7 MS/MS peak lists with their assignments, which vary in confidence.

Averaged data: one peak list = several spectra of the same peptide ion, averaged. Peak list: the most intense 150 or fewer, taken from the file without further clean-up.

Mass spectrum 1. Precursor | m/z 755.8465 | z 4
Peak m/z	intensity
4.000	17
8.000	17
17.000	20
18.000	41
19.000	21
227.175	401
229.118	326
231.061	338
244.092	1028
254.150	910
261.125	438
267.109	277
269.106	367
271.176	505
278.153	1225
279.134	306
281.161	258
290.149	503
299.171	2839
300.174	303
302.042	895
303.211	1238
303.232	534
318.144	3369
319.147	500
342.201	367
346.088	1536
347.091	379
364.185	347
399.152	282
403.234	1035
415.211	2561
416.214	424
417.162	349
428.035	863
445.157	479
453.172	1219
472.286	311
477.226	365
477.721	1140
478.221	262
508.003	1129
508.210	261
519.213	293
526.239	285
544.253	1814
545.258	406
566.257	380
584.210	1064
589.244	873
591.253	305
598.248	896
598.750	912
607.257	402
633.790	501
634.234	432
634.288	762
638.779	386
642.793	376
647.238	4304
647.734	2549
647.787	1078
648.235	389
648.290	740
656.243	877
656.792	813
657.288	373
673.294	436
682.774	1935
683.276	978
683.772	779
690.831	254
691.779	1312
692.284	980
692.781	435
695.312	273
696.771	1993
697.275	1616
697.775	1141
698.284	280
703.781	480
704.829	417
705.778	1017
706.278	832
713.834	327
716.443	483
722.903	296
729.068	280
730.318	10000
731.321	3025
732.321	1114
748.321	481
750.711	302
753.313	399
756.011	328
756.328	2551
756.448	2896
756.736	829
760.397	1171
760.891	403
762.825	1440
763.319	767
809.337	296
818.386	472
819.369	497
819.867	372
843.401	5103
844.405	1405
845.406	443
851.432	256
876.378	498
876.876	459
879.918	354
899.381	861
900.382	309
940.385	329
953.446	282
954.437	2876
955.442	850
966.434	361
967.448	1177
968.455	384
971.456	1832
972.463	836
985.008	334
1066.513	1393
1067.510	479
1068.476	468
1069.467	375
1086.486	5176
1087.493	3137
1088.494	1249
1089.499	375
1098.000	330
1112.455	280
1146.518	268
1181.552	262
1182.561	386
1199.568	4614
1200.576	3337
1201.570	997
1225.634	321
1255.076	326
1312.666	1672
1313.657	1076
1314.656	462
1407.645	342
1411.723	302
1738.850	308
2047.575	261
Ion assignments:
730.318  y6
1086.486  y9
843.401  y7
1199.568  y10
1200.576  y10 isotope
1087.493  y9 isotope
731.321  y6 isotope
954.437  y8-NH3
299.171  b3
415.211  y3
682.774  b12^2
971.456  y8
544.253  y4
1312.666  y11
844.405  y7 isotope
1088.494  y9 2nd isotope
278.153  y2
453.172  int(GEEH)
477.721  y8-NH3^2
732.321  y6 2nd isotope
1313.657  y11 isotope
244.092  int(DQ)
1201.570  y10 2nd isotope
683.276  b12^2 isotope
955.442  y8-NH3 isotope
972.463  y8 isotope
683.772  b12^2 2nd isotope
271.176  a3
1068.476  y9-H2O
1314.656  y11 2nd isotope
845.406  y7 2nd isotope
261.125  y2-NH3
673.294  y5
416.214  y3 isotope
545.258  y4 isotope
227.175  int(IL)
1069.467  y9-H2O isotope
1089.499  y9 3rd isotope
342.201  int(ILD)
269.106  int(HM)
477.226  y8-H2O^2
1098.000  y20-NH3^2
229.118  int(LD)
300.174  b3 isotope
1411.723  y12
526.239  y4-H2O
953.446  y8-H2O
267.109  int(EH)
478.221  y8-NH3^2 isotope
1181.552  y10-H2O
281.161  b3-H2O
Rank 1: ANLPGY(+79.97)LGNC(+57.02)HSSGTVILDQLGEEHMK
Posterior probability: 35%
Could also be: ANLPGYLGNC(+57.02)HS(+79.97)SGTVILDQLGEEHMK (prob. 30%); ANLPGYLGNC(+57.02)HSS(+79.97)GTVILDQLGEEHMK (prob. 20%); ANLPGYLGNC(+57.02)HSSGT(+79.97)VILDQLGEEHMK (prob. 15%)
The peaks do not settle the modification site.
Organism: Escherichia coli

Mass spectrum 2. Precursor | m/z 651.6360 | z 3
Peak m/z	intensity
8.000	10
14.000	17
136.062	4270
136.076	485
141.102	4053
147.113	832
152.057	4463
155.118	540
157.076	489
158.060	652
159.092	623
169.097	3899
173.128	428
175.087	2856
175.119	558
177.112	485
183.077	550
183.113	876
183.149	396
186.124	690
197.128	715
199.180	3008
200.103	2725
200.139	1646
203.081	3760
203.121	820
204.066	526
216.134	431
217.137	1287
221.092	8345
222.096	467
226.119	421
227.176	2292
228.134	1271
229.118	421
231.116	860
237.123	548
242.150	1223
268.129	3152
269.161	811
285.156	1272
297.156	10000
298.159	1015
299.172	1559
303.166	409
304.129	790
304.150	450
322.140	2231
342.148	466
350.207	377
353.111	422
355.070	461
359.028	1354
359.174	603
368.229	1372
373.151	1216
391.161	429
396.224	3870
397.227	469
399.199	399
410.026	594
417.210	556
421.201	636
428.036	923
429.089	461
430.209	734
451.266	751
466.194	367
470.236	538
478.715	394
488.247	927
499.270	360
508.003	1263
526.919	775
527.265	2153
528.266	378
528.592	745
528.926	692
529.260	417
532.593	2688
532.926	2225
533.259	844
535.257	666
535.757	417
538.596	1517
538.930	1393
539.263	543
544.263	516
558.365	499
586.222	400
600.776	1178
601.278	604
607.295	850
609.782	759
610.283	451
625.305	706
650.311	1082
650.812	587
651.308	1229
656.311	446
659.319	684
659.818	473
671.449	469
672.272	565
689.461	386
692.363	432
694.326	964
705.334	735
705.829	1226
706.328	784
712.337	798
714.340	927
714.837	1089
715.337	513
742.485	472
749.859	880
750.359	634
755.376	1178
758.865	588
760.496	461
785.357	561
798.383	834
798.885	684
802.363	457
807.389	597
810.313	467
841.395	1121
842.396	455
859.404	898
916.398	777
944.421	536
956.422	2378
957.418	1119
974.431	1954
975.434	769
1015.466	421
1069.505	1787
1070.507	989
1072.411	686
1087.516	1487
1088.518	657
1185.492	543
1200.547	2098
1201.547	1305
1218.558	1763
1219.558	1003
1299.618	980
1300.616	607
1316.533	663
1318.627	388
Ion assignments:
974.431  y9-H3PO4
1218.558  y11-H3PO4
1087.516  y10-H3PO4
242.150  b3
1219.558  y11-H3PO4 isotope
488.247  y5-H3PO4
859.404  y8-H3PO4
147.113  y1
712.337  y7-H3PO4
975.434  y9-H3PO4 isotope
609.782  y11-H3PO4^2
430.209  y8-H3PO4^2
625.305  y6-H3PO4
1072.411  y9
659.319  y12-H3PO4^2
1316.533  y11
1088.518  y10-H3PO4 isotope
807.389  y15-H3PO4^2
758.865  y14-H3PO4^2
417.210  y4-H3PO4
1185.492  y10
544.263  y10-H3PO4^2
659.818  y12-H3PO4^2 isotope
810.313  y7
610.283  y11-H3PO4^2 isotope
216.134  y2-H3PO4
303.166  y3-H3PO4
586.222  y5
Rank 1: AGLPAQVMIDFSHANSS(+79.97)K
Posterior probability: 60%
Could also be: AGLPAQVMIDFSHANS(+79.97)SK (prob. 30%)
The peaks do not settle the modification site.
Organism: Escherichia coli

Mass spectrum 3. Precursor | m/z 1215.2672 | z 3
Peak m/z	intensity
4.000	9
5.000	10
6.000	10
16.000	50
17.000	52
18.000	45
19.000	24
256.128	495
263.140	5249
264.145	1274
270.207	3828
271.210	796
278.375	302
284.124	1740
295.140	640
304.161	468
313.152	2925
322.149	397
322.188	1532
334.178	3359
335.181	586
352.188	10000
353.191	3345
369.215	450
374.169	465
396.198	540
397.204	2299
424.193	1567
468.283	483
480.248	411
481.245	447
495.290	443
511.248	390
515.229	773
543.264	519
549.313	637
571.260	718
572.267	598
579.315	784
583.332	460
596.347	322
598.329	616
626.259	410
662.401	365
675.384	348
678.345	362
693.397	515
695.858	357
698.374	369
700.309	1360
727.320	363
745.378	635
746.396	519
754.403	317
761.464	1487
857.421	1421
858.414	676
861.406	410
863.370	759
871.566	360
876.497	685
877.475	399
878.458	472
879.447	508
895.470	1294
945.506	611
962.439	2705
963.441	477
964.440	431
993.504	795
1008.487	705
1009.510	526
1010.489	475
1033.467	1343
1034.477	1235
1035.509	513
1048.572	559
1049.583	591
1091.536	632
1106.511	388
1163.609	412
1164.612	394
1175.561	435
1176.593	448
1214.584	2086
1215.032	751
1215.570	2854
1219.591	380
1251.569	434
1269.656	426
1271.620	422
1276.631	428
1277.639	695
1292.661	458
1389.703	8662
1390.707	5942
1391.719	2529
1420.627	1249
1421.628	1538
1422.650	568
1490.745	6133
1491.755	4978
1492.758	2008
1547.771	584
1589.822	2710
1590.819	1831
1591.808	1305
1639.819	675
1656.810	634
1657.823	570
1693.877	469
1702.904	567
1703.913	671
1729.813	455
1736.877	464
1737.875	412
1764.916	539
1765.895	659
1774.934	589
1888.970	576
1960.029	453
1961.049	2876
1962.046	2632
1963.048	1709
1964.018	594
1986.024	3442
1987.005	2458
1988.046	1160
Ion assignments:
1389.703  y12
1490.745  y13
1390.707  y12 isotope
1491.755  y13 isotope
1986.024  y18
1589.822  y14
1391.719  y12 2nd isotope
1987.005  y18 isotope
397.204  int(PN(+0.98)AL)
1492.758  y13 2nd isotope
1590.819  y14 isotope
284.124  int(PN(+0.98)A)
322.188  y2
761.464  y6
1591.808  y14 2nd isotope
876.497  y7
1703.913  y15 isotope
549.313  y4
1049.583  y9 isotope
1888.970  y17
1702.904  y15
1048.572  y9
1292.661  y11
1163.609  y10
1164.612  y10 isotope
662.401  y5
Rank 1: AMPN(+0.98)TPALVN(+0.98)AGMTSVTPN(+0.98)ALVTPEDTADVLNIFR
Posterior probability: 90%
Could also be: none close
PTMs: deamidation on N4, deamidation on N10 and deamidation on N19
Organism: Escherichia coli
Residues the ladder does not order: A1-T17, N19-A20, T27-A28, N32-I33, F34-R35

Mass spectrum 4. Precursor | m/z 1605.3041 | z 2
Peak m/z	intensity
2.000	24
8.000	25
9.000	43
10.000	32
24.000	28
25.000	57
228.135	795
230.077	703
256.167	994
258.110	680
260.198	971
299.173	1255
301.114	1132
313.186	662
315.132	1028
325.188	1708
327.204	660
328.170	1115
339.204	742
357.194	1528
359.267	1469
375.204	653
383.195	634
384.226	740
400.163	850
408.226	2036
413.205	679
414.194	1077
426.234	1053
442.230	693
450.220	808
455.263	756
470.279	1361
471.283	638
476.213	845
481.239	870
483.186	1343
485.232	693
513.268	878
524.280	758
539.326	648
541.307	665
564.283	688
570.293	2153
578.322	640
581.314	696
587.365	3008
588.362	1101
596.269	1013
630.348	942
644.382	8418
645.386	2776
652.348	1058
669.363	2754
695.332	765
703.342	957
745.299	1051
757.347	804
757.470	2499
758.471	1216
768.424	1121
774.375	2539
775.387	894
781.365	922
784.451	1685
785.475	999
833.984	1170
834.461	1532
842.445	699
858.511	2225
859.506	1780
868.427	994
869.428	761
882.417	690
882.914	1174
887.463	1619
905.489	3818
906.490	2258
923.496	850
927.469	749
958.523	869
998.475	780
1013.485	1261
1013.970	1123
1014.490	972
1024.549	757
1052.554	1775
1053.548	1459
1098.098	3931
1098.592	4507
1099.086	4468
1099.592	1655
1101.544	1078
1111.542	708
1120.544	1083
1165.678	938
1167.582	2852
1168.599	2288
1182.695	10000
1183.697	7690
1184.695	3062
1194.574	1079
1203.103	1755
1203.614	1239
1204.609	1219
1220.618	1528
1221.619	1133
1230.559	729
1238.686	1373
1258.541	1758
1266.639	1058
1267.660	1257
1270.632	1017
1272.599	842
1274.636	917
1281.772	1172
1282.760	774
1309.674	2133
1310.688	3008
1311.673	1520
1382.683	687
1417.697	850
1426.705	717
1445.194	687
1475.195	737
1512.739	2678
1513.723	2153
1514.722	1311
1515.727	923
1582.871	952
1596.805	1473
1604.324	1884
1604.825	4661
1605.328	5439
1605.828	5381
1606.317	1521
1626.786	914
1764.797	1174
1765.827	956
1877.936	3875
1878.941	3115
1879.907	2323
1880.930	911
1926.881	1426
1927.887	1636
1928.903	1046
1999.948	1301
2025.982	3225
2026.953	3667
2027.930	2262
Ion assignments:
644.382  y6
1605.328  prec^2
1605.828  prec^2 isotope
905.489  b10
2026.953  b19
2025.982  y18-NH3
587.365  y5
1167.582  b12
645.386  y6 isotope
669.363  b8
1512.739  b15
757.470  y7
1168.599  b12 isotope
2027.930  b19 isotope
906.490  b10 isotope
858.511  y8
570.293  b7
1513.723  b15 isotope
859.506  y8 isotope
1052.554  b11
887.463  b10-H2O
1606.317  prec^2 2nd isotope
1311.673  y23-H2O^2
1596.805  prec-NH3^2
359.267  y3
1053.548  b11 isotope
1514.722  b15 2nd isotope
1267.660  b13 isotope
758.471  y7 isotope
1764.797  b17
882.914  b17^2
1013.970  b19^2
768.424  b9
328.170  int(PMV)
588.362  y5 isotope
1266.639  b13
315.132  int(AGAD)
256.167  b3
260.198  y2
1765.827  b17 isotope
1582.871  y14
1165.678  y11-H2O
1515.727  b15 3rd isotope
1274.636  b24-H2O^2
400.163  int(HFD)
1417.697  b27-NH3^2
1282.760  y12
1024.549  a11
455.263  b6
384.226  b5
313.186  int(LAAG)
327.204  b4
Rank 1: ALAAGADVVHFDVMDN(+0.98)HYVPN(+0.98)LTIGPMVLK
Posterior probability: 99%
Could also be: none close
PTMs: deamidation on N16 and deamidation on N21
Organism: Escherichia coli
Residues the ladder does not order: A1-A3, M14-D15, P20-L22, P26-M27, L29-K30

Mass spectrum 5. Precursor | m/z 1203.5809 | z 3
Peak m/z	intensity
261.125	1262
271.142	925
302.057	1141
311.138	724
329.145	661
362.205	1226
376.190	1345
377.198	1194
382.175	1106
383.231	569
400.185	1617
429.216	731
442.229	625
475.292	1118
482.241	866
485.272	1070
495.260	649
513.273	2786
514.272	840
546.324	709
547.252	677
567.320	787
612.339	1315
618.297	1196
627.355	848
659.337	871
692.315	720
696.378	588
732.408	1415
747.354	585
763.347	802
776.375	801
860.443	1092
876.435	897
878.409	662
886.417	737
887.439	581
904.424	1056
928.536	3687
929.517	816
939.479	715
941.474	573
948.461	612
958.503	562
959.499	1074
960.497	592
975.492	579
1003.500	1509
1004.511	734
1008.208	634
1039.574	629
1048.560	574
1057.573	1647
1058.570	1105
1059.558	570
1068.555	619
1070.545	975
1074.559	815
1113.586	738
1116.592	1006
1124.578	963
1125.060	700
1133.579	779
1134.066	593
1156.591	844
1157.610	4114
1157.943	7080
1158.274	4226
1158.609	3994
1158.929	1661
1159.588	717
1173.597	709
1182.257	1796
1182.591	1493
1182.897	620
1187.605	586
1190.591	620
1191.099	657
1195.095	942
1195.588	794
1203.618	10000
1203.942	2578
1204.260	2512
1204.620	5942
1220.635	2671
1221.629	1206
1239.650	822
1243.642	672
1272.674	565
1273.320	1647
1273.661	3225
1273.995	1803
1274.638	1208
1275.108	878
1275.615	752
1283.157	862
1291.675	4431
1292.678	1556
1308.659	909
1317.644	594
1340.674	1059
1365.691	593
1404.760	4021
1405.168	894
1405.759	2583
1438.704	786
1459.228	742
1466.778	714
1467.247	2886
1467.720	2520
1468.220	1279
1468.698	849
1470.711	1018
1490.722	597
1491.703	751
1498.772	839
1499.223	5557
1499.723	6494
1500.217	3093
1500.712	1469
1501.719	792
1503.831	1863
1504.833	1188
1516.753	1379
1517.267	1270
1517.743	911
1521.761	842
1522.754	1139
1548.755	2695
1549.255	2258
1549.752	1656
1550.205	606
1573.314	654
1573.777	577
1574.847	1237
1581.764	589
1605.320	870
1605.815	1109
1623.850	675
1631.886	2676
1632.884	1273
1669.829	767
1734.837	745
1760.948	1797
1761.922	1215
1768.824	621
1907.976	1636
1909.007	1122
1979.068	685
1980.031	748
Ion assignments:
1499.723  y27^2 isotope
1499.223  y27^2
1500.217  y27^2 2nd isotope
1467.247  b28^2
513.273  b6
1548.755  y28^2
1549.255  y28^2 isotope
1182.257  prec-CH4SO^3
1549.752  y28^2 2nd isotope
400.185  b5
1182.591  prec-CH4SO^3 isotope
1500.712  y27^2 3rd isotope
1516.753  y28-CH4SO^2
612.339  b7
1517.267  y28-CH4SO^2 isotope
1274.638  y23-NH3^2
377.198  y3
1605.815  y29^2 isotope
382.175  b5-H2O
860.443  y8
959.499  y9
485.272  a6
1340.674  y24^2
1470.711  y26^2
1124.578  y20-H2O^2
271.142  b4
1308.659  y24-CH4SO^2
1405.168  y25^2
1605.320  y29^2
1283.157  y23^2
1156.591  y11-NH3
514.272  b6 isotope
1438.704  y26-CH4SO^2
1133.579  y20^2
1669.829  y30^2
1173.597  y11
1125.060  y20-NH3^2
329.145  int(AGAE)
1573.314  y29-CH4SO^2
495.260  b6-H2O
1768.824  y16
1490.722  y27-NH3^2
1134.066  y20^2 isotope
960.497  y9 isotope
747.354  y7
941.474  y9-H2O
Rank 1: AAGAELVGMEDLADQIKKGEM(+15.99)N(+0.98)FDVVIASPDAMR
Posterior probability: 50%
Could also be: AAGAELVGMEDLADQIKKGEMN(+0.98)FDVVIASPDAM(+15.99)R (prob. 40%)
The peaks do not settle the modification site.
Organism: Escherichia coli

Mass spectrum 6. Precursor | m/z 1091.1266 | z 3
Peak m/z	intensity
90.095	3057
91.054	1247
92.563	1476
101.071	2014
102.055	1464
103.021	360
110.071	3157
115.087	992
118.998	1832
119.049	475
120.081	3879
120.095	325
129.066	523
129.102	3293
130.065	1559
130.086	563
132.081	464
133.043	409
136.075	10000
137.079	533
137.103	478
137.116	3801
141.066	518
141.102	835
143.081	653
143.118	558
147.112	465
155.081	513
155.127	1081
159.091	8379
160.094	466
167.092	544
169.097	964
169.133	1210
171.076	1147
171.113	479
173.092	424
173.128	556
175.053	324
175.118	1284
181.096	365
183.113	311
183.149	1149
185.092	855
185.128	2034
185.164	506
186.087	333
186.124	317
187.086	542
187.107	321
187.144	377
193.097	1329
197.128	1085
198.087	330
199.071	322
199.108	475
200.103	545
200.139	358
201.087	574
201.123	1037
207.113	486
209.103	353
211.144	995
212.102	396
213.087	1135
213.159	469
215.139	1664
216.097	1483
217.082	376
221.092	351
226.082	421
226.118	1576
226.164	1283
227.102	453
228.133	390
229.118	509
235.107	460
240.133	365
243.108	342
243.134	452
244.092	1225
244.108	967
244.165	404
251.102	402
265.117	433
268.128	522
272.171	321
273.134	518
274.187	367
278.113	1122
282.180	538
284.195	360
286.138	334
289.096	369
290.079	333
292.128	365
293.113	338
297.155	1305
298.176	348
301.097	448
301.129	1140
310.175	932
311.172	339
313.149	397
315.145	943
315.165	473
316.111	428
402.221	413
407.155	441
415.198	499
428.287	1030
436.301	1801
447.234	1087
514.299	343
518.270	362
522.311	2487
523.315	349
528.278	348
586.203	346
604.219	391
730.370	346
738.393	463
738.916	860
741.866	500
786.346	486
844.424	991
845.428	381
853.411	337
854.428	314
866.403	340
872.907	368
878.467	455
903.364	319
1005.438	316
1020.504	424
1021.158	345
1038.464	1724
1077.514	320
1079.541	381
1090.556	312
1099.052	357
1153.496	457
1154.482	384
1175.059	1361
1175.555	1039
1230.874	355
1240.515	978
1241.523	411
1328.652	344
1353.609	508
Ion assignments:
136.075  immonium Y
159.091  immonium W
120.081  immonium F
129.102  y1-H2O
110.071  immonium H
101.071  a2
1038.464  y9
102.055  immonium E
447.234  y3
1240.515  y11
315.145  b3
310.175  y2
130.086  y1-NH3
137.079  immonium Y isotope
129.066  b2
268.128  int(PTS-H2O)
1353.609  y12
160.094  immonium W isotope
147.112  y1
1153.496  y10
1241.523  y11 isotope
604.219  b6
1154.482  y10 isotope
518.270  y4
586.203  b6-H2O
286.138  int(PTS)
290.079  int(CAD)
Rank 1: AGWCADYN(+0.98)EPTSFLNTM(+15.99)LSN(+0.98)SSMNTAHYK
Posterior probability: 55%
Could also be: AGWCADYNEPTSFLN(+0.98)TM(+15.99)LSN(+0.98)SSMNTAHYK (prob. 30%)
The peaks do not settle the modification site.
Organism: Escherichia coli

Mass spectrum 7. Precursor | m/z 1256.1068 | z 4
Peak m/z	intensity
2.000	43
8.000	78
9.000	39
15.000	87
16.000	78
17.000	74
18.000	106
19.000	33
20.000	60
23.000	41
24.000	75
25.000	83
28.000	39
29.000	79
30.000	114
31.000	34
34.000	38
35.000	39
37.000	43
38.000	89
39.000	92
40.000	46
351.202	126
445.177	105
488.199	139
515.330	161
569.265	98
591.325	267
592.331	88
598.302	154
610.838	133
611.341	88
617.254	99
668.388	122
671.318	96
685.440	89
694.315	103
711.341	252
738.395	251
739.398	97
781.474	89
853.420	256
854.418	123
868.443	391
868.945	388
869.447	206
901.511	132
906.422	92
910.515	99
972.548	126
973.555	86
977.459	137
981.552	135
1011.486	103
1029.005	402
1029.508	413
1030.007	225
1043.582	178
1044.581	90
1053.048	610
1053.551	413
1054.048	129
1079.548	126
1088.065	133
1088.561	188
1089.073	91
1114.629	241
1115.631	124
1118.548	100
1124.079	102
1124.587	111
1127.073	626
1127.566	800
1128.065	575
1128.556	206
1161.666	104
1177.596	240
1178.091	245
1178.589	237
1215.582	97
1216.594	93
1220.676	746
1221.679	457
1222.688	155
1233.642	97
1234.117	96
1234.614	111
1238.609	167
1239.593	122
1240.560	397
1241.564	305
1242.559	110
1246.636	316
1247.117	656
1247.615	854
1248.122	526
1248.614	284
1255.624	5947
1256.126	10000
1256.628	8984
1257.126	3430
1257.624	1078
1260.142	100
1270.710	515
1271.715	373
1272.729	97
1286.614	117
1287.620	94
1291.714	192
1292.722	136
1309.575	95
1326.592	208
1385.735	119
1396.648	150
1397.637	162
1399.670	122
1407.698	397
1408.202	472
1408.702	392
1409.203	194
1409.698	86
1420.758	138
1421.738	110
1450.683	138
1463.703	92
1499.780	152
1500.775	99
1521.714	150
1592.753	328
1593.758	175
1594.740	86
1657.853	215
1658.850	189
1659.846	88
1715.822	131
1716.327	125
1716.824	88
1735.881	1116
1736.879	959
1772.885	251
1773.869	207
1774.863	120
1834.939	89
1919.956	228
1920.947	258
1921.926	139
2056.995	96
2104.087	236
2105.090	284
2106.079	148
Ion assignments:
1735.881  y17
1736.879  y17 isotope
1220.676  y12
1221.679  y12 isotope
868.443  y17^2
868.945  y17^2 isotope
1592.753  y32-H2O^2
2105.090  y21 isotope
2104.087  y21
869.447  y17^2 2nd isotope
1291.714  y13
1088.561  y22^2 isotope
1222.688  y12 2nd isotope
598.302  b7-H2O
2106.079  y21 2nd isotope
488.199  int(PMMQ)
1420.758  y14
1292.722  y13 isotope
981.552  y9
610.838  y12^2
1088.065  y22^2
1715.822  y34^2
1079.548  y22-NH3^2
1716.327  y34^2 isotope
1399.670  y29-NH3^2
668.388  y6
1286.614  b13
1421.738  y14 isotope
445.177  int(PSME)
1260.142  y26^2
910.515  y8
1215.582  b12
671.318  int(PVM(+15.99)QQA)
1287.620  b13 isotope
1216.594  b12 isotope
1463.703  y30-NH3^2
1089.073  y22^2 2nd isotope
781.474  y7
1834.939  y18
611.341  y12^2 isotope
1716.824  y34^2 2nd isotope
1594.740  y47^3
Rank 1: AAPAASFPVM(+15.99)QQAYAAPMMQQPAQSN(+0.98)AAAPATVPSMEAPAAAEISGHIVR
Posterior probability: 85%
Could also be: none close
PTMs: oxidation on M10 and deamidation on N26
Organism: Escherichia coli
Residues the ladder does not order: A1-P3, A4-Q12, Y14-A16, P17-Q24, S25-A28, P30-T32, P34-M36, P39-A41, S45-R50

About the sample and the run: Sample organism: Escherichia coli. For these spectra the fragmentation method was HCD.